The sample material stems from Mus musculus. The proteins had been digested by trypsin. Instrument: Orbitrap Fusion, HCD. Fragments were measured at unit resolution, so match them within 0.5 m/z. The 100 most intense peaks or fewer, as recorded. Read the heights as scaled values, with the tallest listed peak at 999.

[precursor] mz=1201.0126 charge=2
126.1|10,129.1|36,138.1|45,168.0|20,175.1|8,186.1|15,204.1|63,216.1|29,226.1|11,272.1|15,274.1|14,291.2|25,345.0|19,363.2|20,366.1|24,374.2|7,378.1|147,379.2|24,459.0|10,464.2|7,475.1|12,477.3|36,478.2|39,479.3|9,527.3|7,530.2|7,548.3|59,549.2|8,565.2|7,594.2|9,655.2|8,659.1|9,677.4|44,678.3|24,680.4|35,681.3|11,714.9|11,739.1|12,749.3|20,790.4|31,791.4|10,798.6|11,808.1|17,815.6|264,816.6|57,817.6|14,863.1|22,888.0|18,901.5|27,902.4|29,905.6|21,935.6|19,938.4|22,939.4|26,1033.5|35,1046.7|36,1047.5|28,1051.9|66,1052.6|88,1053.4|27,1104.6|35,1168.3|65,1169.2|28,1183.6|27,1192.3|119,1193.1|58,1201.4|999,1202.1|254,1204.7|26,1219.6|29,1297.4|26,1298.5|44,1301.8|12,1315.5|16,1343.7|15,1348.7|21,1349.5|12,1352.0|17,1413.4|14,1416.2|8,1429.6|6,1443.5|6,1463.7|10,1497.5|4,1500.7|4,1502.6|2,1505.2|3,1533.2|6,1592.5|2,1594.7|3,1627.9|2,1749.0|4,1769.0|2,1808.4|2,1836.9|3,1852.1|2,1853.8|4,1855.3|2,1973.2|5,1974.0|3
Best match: SKFDSDEEDEDAENLEAVSSGK
How sure: very high
Modifications: none
Elemental formula: C97H149N25O46
Calculated mass: 2400.0089 Da
Backbone bonds with an ion: 18 of 21
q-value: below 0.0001
Protein: Arginine/serine-rich protein PNISR (Pnisr, A2AJT4)
Organism: Mus musculus
Measured neutral mass: 2400.011 Da
Order not fixed by the main ion series: S1-K2, G21-K22
Interpreted peaks: 129.1 [y1-H2O], 186.1 [y2-H2O], 204.1 [y2], 216.1 [b2], 274.1 [y3-NH3], 291.2 [y3], 363.2 [b3], 378.1 [y4], 379.2 [y4 iso1], 477.3 [y5], 478.2 [b4], 479.3 [b4 iso1], 530.2 [y6-H2O], 548.3 [y6], 549.2 [y6 iso1], 565.2 [b5], 677.4 [y7], 678.3 [y7 iso1], 680.4 [b6], 681.3 [b6 iso1], 749.3 [b13++], 790.4 [y8], 863.1 [b15++], 938.4 [b8], 1033.5 [y10], 1053.4 [b9], 1104.6 [y11], 1192.3 [precursor-H2O++], 1219.6 [y12], 1297.4 [b11], 1348.7 [y13], 1349.5 [y13 iso1], 1463.7 [y14], 1497.5 [b13], 1853.8 [b16]